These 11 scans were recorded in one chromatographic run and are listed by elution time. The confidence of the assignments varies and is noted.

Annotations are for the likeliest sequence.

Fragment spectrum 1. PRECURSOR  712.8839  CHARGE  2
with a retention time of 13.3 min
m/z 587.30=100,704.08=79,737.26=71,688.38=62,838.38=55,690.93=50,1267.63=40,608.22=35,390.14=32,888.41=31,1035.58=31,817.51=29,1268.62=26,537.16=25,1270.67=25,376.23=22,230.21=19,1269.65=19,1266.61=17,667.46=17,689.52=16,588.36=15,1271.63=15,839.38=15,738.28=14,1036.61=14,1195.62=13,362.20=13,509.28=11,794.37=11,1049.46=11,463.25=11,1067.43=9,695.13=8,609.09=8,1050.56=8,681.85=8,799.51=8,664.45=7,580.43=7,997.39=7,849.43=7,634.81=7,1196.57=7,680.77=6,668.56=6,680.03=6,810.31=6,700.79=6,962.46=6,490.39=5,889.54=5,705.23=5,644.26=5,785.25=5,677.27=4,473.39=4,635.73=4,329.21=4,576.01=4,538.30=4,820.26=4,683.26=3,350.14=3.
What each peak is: 362.20 [a1]; 376.23 [y1]; 390.14 [b1]; 490.39 [y2]; 509.28 [a2]; 537.16 [b2]; 538.30 [b2 M+1]; 587.30 [y3]; 588.36 [y3 M+1]; 608.22 [b3]; 609.09 [b3 M+1]; 688.38 [y4]; 689.52 [y4 M+1]; 704.08 [precursor-H2O++]; 737.26 [b4]; 738.28 [b4 M+1]; 799.51 [y5-H2O]; 810.31 [a5]; 817.51 [y5]; 820.26 [b5-H2O]; 838.38 [b5]; 839.38 [b5 M+1]; 888.41 [y6]; 889.54 [y6 M+1]; 1035.58 [y7]; 1036.61 [y7 M+1]; 1049.46 [b7]; 1050.56 [b7 M+1]
Rank 1: (tmt)-C(cam)FAETPNK(tmt) (confidence 0.99)
Formula: C57[13C]8H103N13[15N]2O18S
Calculated monoisotopic mass: 1423.7535 Da
Protein match: 116 kDa U5 small nuclear ribonucleoprotein component (EFTUD2, Q15029)

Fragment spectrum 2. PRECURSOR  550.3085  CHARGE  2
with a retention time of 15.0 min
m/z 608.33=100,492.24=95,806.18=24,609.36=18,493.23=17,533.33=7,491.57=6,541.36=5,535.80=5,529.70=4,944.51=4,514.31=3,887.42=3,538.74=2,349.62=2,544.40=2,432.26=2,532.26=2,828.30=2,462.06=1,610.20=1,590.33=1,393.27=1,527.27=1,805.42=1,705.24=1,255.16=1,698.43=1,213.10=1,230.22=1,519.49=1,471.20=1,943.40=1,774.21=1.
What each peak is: 492.24 [b2]; 493.23 [b2 M+1]; 541.36 [precursor-H2O++]; 608.33 [y6]; 609.36 [y6 M+1]
Rank 1: (tmt)-FDPPAAPR (confidence 0.85)
Formula: C48[13C]4H79N12[15N]O13
Calculated monoisotopic mass: 1098.6025 Da
Protein match: Taperin (TPRN, Q4KMQ1)

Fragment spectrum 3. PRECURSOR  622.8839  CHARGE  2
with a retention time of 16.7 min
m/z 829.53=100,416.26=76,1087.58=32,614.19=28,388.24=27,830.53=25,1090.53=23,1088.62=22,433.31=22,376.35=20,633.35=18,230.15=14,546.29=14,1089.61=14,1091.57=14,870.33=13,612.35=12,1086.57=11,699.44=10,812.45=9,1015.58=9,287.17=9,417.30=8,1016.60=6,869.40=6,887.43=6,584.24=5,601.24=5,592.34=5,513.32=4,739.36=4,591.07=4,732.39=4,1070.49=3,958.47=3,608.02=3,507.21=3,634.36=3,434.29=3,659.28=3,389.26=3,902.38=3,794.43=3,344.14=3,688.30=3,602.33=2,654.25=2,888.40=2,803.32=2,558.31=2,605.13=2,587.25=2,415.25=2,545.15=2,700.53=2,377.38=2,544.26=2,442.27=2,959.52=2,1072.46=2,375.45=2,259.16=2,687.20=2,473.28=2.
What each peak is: 259.16 [a1]; 287.17 [b1]; 376.35 [y1]; 377.38 [y1 M+1]; 388.24 [a2]; 416.26 [b2]; 417.30 [b2 M+1]; 433.31 [y2]; 434.29 [y2 M+1]; 513.32 [b3]; 546.29 [y3]; 612.35 [b4]; 614.19 [precursor-H2O++]; 633.35 [y4]; 634.36 [y4 M+1]; 699.44 [b5]; 700.53 [b5 M+1]; 732.39 [y5]; 794.43 [b6-H2O]; 812.45 [b6]; 829.53 [y6]; 830.53 [y6 M+1]; 869.40 [b7]; 958.47 [y7]; 959.52 [y7 M+1]
Rank 1: (tmt)-GEPVSLGK(tmt) (confidence 0.99)
Formula: C50[13C]8H99N11[15N]2O16
Calculated monoisotopic mass: 1243.7542 Da
Protein match: G protein-regulated inducer of neurite outgrowth 1 (GPRIN1, Q7Z2K8)

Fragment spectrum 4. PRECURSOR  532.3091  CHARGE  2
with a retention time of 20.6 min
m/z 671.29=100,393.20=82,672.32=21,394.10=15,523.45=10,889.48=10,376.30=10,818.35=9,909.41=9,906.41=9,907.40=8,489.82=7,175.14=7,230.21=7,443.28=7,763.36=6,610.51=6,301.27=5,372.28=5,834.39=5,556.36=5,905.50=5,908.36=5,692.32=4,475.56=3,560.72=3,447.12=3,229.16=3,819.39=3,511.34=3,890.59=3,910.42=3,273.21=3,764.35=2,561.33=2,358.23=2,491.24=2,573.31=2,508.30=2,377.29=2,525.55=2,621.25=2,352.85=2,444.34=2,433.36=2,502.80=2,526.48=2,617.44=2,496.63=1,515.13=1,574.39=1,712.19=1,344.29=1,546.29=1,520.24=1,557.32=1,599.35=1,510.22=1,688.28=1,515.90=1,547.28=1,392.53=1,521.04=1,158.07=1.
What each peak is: 175.14 [y1]; 229.16 [y2-NH3]; 273.21 [a1]; 301.27 [b1]; 372.28 [b2]; 376.30 [y3-NH3]; 377.29 [y3-NH3 M+1]; 393.20 [y3]; 394.10 [y3 M+1]; 443.28 [b3]; 444.34 [b3 M+1]; 491.24 [y4-NH3]; 508.30 [y4]; 523.45 [precursor-H2O++]; 556.36 [b4]; 557.32 [b4 M+1]; 671.29 [b5]; 672.32 [b5 M+1]; 692.32 [y6]; 763.36 [y7]; 764.35 [y7 M+1]; 818.35 [b6]; 819.39 [b6 M+1]; 889.48 [b7]; 890.59 [b7 M+1]
Rank 1: (tmt)-AAALDFAR (confidence 0.99)
Formula: C45[13C]4H79N12[15N]O13
Calculated monoisotopic mass: 1062.6025 Da
Protein match: SH2B adapter protein 1 (SH2B1, Q9NRF2)

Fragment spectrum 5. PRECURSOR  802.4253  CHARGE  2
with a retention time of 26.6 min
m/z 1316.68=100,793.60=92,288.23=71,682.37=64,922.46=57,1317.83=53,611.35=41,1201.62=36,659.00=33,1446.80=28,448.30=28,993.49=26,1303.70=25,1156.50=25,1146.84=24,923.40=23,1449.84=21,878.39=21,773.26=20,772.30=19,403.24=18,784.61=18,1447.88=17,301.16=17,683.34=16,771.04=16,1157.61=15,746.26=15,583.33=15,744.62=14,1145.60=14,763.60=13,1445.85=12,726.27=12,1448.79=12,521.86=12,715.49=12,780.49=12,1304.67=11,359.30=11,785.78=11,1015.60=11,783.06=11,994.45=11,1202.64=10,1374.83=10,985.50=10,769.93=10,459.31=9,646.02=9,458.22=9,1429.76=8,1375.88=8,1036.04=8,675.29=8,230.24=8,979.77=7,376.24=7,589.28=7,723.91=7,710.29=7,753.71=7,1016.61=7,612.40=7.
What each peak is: 288.23 [y2]; 301.16 [b1]; 403.24 [y3]; 448.30 [b2]; 583.33 [a3]; 589.28 [y5]; 611.35 [b3]; 612.40 [b3 M+1]; 659.00 [b10++]; 682.37 [b4]; 683.34 [b4 M+1]; 715.49 [b11++]; 726.27 [y6]; 793.60 [precursor-H2O++]; 878.39 [b6]; 922.46 [y8]; 923.40 [y8 M+1]; 993.49 [y9]; 994.45 [y9 M+1]; 1015.60 [b7]; 1016.61 [b7 M+1]; 1156.50 [y10]; 1157.61 [y10 M+1]; 1201.62 [b9]; 1202.64 [b9 M+1]; 1303.70 [y11]; 1304.67 [y11 M+1]; 1316.68 [b10]; 1317.83 [b10 M+1]; 1429.76 [b11]
Rank 1: (tmt)-AFYAPVHADDLR (confidence 0.99)
Formula: C71[13C]4H111N18[15N]O20
Calculated monoisotopic mass: 1602.8357 Da
Protein match: Solute carrier family 12 member 2 (SLC12A2, P55011)

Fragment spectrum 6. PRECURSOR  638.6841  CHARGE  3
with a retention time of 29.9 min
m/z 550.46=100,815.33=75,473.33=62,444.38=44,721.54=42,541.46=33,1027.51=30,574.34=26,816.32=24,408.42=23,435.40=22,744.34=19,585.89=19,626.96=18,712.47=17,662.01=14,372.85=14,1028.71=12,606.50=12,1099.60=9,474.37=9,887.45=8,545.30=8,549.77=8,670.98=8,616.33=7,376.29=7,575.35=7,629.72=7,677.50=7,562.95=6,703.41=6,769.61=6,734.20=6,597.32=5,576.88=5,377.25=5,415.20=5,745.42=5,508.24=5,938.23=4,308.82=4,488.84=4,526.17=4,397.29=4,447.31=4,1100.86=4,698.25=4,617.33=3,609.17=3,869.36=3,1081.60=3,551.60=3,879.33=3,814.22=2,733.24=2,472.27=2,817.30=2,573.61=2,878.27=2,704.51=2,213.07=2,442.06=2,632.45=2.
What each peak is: 372.85 [b5++]; 376.29 [y1]; 408.42 [b6++]; 444.38 [y6++]; 473.33 [y2]; 474.37 [y2 M+1]; 541.46 [y8-H2O++]; 545.30 [b3]; 550.46 [y8++]; 562.95 [b9++]; 574.34 [y3]; 575.35 [y3 M+1]; 585.89 [y9++]; 597.32 [b10-H2O++]; 606.50 [b10++]; 616.33 [b4]; 617.33 [b4 M+1]; 662.01 [b11-H2O++]; 670.98 [b11++]; 703.41 [y4]; 704.51 [y4 M+1]; 712.47 [b12-H2O++ or y12-NH3++]; 721.54 [b12++]; 744.34 [b5]; 745.42 [b5 M+1]; 815.33 [b6]; 816.32 [b6 M+1]; 887.45 [y6]; 1027.51 [b8]; 1028.71 [b8 M+1]; 1099.60 [y8]
Rank 1: (tmt)-FPAAQAPDPSETPK(tmt) (confidence 0.99)
Formula: C81[13C]8H138N18[15N]2O26
Calculated monoisotopic mass: 1913.0300 Da
Protein match: Actin-binding LIM protein 1 (ABLIM1, O14639)

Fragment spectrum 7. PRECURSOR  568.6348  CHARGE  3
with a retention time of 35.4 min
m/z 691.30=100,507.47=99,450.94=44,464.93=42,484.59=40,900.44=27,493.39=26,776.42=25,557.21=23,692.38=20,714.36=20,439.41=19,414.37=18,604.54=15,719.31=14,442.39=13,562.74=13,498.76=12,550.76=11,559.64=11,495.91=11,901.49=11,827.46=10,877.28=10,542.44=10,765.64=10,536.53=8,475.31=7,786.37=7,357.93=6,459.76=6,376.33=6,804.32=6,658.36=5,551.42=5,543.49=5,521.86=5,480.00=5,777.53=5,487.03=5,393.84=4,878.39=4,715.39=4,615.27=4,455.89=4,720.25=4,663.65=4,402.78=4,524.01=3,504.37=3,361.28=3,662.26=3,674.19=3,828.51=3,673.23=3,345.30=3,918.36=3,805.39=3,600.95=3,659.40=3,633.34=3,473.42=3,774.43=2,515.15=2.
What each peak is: 345.30 [y3]; 439.41 [y9++]; 464.93 [b6++]; 484.59 [b7-H2O++]; 493.39 [b7++]; 495.91 [y10++]; 562.74 [precursor-H2O+++]; 615.27 [b3]; 662.26 [y6]; 714.36 [b4]; 715.39 [b4 M+1]; 719.31 [y7]; 720.25 [y7 M+1]; 765.64 [b13++]; 776.42 [y8]; 777.53 [y8 M+1]; 827.46 [b5]; 828.51 [b5 M+1]; 877.28 [y9]; 878.39 [y9 M+1]
Rank 1: (tmt)-QAWVITGGDDSGIR (confidence 0.95)
Formula: C71[13C]4H119N20[15N]O24
Calculated monoisotopic mass: 1702.8841 Da
Protein match: tRNA (34-2'-O)-methyltransferase regulator WDR6 (WDR6, Q9NNW5)

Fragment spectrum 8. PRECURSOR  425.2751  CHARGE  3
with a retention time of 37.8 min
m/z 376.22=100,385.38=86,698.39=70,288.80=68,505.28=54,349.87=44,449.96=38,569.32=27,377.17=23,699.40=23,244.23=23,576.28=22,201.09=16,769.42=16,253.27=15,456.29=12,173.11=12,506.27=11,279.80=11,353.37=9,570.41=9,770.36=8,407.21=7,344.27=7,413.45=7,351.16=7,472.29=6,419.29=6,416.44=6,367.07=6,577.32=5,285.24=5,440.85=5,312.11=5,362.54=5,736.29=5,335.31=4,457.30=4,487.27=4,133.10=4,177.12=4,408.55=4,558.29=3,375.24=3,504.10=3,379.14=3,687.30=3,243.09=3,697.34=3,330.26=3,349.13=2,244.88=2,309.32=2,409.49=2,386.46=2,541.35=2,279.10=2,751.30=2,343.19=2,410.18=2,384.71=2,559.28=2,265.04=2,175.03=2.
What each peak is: 253.27 [y2++]; 288.80 [y3++]; 343.19 [b1]; 349.87 [b4++]; 353.37 [y4++]; 376.22 [y1]; 377.17 [y1 M+1]; 385.38 [b5++]; 449.96 [b6++]; 456.29 [b2]; 457.30 [b2 M+1]; 487.27 [y2-H2O]; 505.28 [y2]; 506.27 [y2 M+1]; 558.29 [y3-H2O]; 569.32 [b3]; 570.41 [b3 M+1]; 576.28 [y3]; 577.32 [y3 M+1]; 687.30 [y4-H2O]; 698.39 [b4]; 699.40 [b4 M+1]; 769.42 [b5]; 770.36 [b5 M+1]
Rank 1: (tmt)-LLLEAEK(tmt) (confidence 0.75) or (tmt)-IILEAEK(tmt) (confidence 0.20)

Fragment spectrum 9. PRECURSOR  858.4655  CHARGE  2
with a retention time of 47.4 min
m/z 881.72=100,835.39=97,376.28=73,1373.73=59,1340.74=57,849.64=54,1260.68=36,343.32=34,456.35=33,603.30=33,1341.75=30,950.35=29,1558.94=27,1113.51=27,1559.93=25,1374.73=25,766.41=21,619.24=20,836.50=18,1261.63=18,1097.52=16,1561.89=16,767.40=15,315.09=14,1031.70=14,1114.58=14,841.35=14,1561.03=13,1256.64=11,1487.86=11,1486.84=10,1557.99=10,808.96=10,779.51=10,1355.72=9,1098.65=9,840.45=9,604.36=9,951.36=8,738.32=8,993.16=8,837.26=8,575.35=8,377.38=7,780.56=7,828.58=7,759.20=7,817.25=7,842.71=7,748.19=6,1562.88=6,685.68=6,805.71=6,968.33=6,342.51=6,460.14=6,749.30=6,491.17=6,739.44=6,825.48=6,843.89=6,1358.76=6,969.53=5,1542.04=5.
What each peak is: 315.09 [a1]; 343.32 [b1]; 376.28 [y1]; 377.38 [y1 M+1]; 456.35 [b2]; 491.17 [y2]; 575.35 [a3]; 603.30 [b3]; 604.36 [b3 M+1]; 619.24 [y3]; 738.32 [a4]; 766.41 [b4]; 835.39 [y5]; 836.50 [y5 M+1]; 849.64 [precursor-H2O++]; 881.72 [b5]; 950.35 [y6]; 951.36 [y6 M+1]; 968.33 [b6]; 1097.52 [b7]; 1098.65 [b7 M+1]; 1113.51 [y7]; 1114.58 [y7 M+1]; 1260.68 [y8]; 1261.63 [y8 M+1]; 1340.74 [b9]; 1341.75 [b9 M+1]; 1355.72 [y9-H2O]; 1373.73 [y9]; 1374.73 [y9 M+1]
Rank 1: (tmt)-ILFYDSEQDK(tmt) (confidence 0.99)
Formula: C73[13C]8H124N14[15N]2O24
Calculated monoisotopic mass: 1714.9183 Da
Protein match: Rho-associated protein kinase 2 (ROCK2, O75116)

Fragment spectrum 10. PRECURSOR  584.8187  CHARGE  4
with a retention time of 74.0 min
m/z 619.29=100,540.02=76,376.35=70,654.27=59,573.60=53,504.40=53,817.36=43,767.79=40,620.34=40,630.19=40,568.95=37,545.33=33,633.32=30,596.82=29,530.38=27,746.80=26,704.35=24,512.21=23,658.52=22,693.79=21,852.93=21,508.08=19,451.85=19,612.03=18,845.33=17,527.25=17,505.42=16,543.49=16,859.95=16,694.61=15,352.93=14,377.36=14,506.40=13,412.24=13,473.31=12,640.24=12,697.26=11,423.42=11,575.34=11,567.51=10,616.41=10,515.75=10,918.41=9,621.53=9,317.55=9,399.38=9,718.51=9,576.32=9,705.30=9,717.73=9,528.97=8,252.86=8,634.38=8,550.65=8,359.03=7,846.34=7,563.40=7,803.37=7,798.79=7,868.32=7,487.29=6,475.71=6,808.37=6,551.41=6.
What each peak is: 252.86 [y2++]; 376.35 [y1]; 377.36 [y1 M+1]; 475.71 [y6++]; 487.29 [y2-NH3]; 504.40 [y2]; 505.42 [y2 M+1]; 540.02 [y8++]; 573.60 [b8++]; 596.82 [y9++]; 619.29 [b3]; 620.34 [b3 M+1]; 630.19 [b9++]; 633.32 [y3]; 634.38 [y3 M+1]; 654.27 [y10++]; 658.52 [b10++]; 693.79 [b11++]; 704.35 [y4]; 705.30 [y4 M+1]; 717.73 [y11++]; 746.80 [y12++]; 767.79 [b12++]; 803.37 [y5]; 817.36 [b13++]; 845.33 [b5]; 846.34 [b5 M+1]; 859.95 [y14++]
Rank 1: (tmt)-EFLPEGQDIGAFVAEQK(tmt) (confidence 0.99)
Formula: C101[13C]8H168N22[15N]2O32
Calculated monoisotopic mass: 2335.2466 Da
Protein match: Eukaryotic translation initiation factor 4 gamma 1 (EIF4G1, Q04637)

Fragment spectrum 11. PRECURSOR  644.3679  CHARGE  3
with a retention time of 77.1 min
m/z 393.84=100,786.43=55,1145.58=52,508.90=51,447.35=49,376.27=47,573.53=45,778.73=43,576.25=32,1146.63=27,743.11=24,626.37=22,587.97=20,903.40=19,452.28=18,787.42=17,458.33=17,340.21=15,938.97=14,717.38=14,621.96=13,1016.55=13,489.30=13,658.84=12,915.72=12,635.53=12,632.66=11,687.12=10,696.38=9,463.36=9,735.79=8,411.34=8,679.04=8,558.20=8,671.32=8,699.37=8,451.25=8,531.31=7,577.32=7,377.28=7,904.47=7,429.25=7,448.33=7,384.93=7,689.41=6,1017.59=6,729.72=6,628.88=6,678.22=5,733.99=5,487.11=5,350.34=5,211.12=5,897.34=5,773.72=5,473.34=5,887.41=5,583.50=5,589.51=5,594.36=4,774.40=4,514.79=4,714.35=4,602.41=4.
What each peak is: 376.27 [y1]; 377.28 [y1 M+1]; 393.84 [y5++]; 429.25 [y2-H2O]; 447.35 [y2]; 448.33 [y2 M+1]; 452.28 [b6++]; 458.33 [y6++]; 508.90 [b7++]; 514.79 [y7++]; 573.53 [b8++]; 576.25 [y3]; 577.32 [y3 M+1]; 621.96 [b9++]; 671.32 [y4-H2O]; 689.41 [y4]; 699.37 [b5-H2O]; 717.38 [b5]; 733.99 [b11-H2O++]; 743.11 [b11++]; 778.73 [b12++]; 786.43 [y5]; 787.42 [y5 M+1]; 903.40 [b6]; 904.47 [b6 M+1]; 1016.55 [b7]; 1017.59 [b7 M+1]; 1145.58 [b8]; 1146.63 [b8 M+1]
Rank 1: (tmt)-TGVTEWLEPLEAK(tmt) (confidence 0.99)
Formula: C83[13C]8H145N17[15N]2O26
Calculated monoisotopic mass: 1930.0817 Da
Protein match: Protein zwilch homolog (ZWILCH, Q9H900)

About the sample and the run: Sample origin: Homo sapiens. Recorded for this sample: material: cells (streptavidin-enriched proximity-labeled proteins); genotype: doxycycline-inducible AT1R-APEX overexpression; extract: biotin-streptavidin enrichment; method: TMT multiplexed labeling, Orbitrap. Digestion of the proteins employed trypsin. Which fragmentation method? CID. Expect fragment mass errors of up to 0.5 m/z.